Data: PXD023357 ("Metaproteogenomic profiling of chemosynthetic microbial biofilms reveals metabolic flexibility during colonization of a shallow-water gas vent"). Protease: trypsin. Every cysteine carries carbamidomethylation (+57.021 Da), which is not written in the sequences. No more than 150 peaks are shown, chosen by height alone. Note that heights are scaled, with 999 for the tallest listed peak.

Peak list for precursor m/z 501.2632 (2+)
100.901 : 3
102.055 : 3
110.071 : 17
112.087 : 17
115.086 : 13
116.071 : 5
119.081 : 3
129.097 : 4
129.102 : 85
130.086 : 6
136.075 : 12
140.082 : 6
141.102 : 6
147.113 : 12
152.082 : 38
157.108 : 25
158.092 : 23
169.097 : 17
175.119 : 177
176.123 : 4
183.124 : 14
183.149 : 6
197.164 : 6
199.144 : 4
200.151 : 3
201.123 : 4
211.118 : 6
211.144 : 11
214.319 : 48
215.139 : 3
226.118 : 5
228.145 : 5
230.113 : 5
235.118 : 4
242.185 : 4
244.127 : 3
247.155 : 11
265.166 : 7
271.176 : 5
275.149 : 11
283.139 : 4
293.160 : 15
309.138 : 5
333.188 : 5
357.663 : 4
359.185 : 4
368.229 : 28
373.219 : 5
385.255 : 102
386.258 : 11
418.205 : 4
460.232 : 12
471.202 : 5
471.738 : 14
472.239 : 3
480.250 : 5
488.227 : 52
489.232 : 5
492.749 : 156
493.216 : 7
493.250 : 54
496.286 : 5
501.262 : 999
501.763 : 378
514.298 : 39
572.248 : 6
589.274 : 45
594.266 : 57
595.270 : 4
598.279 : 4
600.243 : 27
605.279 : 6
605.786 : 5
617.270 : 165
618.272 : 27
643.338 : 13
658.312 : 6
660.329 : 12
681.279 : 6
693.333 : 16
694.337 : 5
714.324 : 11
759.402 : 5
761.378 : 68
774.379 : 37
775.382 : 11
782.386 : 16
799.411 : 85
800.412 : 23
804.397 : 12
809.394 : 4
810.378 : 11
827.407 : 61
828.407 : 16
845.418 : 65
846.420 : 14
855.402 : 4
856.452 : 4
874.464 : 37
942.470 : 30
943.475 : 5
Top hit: RAMEEPLR
Certainty: 99%
Competing matches: nothing close
Elemental formula: C41H72N14O13S | Monoisotopic mass: 1000.5124 Da | Residues whose order the peaks leave open: none
Fragment assignments: [(102.06, "immonium E"), (112.09, "immonium R-NH3"), (157.11, "y1-H2O"), (158.09, "y1-NH3"), (175.12, "y1"), (176.12, "y1 iso1"), (183.15, "int(PL-CO)"), (200.15, "a2"), (211.12, "b2-NH3"), (211.14, "int(PL)"), (228.15, "b2"), (271.18, "y2-NH3"), (309.14, "b5 2+"), (357.66, "b6 2+"), (359.19, "b3"), (368.23, "y3-NH3"), (385.26, "y3"), (386.26, "y3 iso1"), (460.23, "a4"), (471.20, "b4-NH3"), (488.23, "b4"), (489.23, "b4 iso1"), (492.75, "precursor-NH3 2+"), (493.25, "precursor-NH3 2+ iso1"), (496.29, "y4-H2O"), (501.26, "precursor 2+"), (501.76, "precursor 2+ iso1"), (514.30, "y4"), (589.27, "a5"), (600.24, "b5-NH3"), (617.27, "b5"), (618.27, "b5 iso1"), (643.34, "y5"), (714.32, "b6"), (774.38, "y6"), (775.38, "y6 iso1"), (799.41, "a7"), (800.41, "a7 iso1"), (809.39, "b7-H2O"), (810.38, "b7-NH3"), (827.41, "b7"), (828.41, "b7 iso1"), (845.42, "y7"), (846.42, "y7 iso1")]